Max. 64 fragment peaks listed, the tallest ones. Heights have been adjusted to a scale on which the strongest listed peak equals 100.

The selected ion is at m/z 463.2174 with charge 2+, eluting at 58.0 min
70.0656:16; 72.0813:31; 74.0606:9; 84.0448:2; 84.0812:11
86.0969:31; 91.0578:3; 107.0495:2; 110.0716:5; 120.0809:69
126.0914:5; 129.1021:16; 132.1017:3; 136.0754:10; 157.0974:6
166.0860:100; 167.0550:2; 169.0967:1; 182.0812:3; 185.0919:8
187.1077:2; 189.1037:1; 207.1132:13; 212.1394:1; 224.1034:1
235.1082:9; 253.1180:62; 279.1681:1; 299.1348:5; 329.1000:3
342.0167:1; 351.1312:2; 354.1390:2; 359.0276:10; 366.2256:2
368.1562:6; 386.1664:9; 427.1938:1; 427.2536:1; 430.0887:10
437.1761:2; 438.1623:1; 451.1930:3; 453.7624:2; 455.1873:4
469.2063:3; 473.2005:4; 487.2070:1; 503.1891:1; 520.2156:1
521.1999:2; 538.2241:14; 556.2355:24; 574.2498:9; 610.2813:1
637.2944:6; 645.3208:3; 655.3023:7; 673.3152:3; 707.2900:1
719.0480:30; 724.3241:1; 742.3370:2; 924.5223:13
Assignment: SPSGGSTVSF
Certainty: very strong, 99%
Modifications: none; Molecular formula: C39H60N10O16; Precursor error: +1.5 ppm; Source protein: Tensin-1 (TNS1, Q9HBL0); Protein positions: 1525-1534; Protein's organism: Homo sapiens; Order taken from the database: S1-P2, S3-G5
Matched peaks: 70.0656 Imm-P; 72.0813 Imm-V; 74.0606 Imm-T; 120.0809 Imm-F; 157.0974 a2; 166.0860 y1; 169.0967 internal VS-H2O; 185.0919 b2; 187.1077 internal VS; 235.1082 y2-H2O; 253.1180 y2; 299.1348 internal PSGG; 368.1562 b5-H2O; 386.1664 b5; 455.1873 b6-H2O; 473.2005 b6; 556.2355 b7-H2O; 574.2498 b7; 645.3208 a8; 655.3023 b8-H2O; 673.3152 b8; 742.3370 b9-H2O

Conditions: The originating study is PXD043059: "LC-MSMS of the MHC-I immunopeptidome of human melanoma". Taxonomy: Homo sapiens. The sample: extract: MHC class I immunoprecipitated peptides. Protease digestion: not performed. Recorded on orbitrap.